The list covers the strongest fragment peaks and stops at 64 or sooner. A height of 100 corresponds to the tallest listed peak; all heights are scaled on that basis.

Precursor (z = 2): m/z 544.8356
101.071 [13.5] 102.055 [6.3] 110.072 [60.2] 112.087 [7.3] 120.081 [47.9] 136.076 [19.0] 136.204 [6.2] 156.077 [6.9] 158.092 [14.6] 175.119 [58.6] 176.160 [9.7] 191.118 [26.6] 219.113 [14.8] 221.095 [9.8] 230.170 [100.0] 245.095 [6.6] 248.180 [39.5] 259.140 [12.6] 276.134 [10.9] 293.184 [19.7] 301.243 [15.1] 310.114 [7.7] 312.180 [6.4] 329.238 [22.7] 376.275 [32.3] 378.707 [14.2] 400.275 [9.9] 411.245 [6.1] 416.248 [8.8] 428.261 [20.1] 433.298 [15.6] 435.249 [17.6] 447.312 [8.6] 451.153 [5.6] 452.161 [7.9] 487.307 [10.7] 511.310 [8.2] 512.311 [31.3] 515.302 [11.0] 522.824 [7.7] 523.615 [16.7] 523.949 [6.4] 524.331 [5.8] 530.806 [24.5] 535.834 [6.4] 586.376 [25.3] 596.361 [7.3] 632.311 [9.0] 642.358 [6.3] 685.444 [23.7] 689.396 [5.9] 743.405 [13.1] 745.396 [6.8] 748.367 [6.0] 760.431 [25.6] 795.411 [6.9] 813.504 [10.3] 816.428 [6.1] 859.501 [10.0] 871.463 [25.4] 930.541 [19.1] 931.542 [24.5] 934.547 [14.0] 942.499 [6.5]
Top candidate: (tmt)-VASVVQTR
Confidence: almost certain
PTMs: a TMT 6/10/11-plex tag on the N-terminus
Molecular formula: C44[13C]4H86N13[15N]O14
Calculated mass: 1087.6552 Da
Backbone bonds with an ion: 7 of 7
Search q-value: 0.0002
Precursor neutral mass: 1087.657 Da
Ions assigned:
Imm-Q 101.071
Imm-R-NH3 112.087
y1-NH3 158.092
y1 175.119
tag ion 230.170
y2-NH3 259.140
a1 301.243
b1 329.238
b2 400.275
b3 487.307
parent-H2O(2+) 535.834
b4 586.376
b5 685.444
y6 689.396
y7-NH3 743.405
y7 760.431
b6 813.504

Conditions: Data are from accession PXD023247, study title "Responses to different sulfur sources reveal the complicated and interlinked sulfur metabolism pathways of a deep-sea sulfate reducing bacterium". The sample was taken from Oceanidesulfovibrio marinus. Experimental condition: run type: fraction series; strain: CS1; material: cells. The sample was digested using trypsin. Which instrument and fragmentation? Q Exactive Plus and HCD.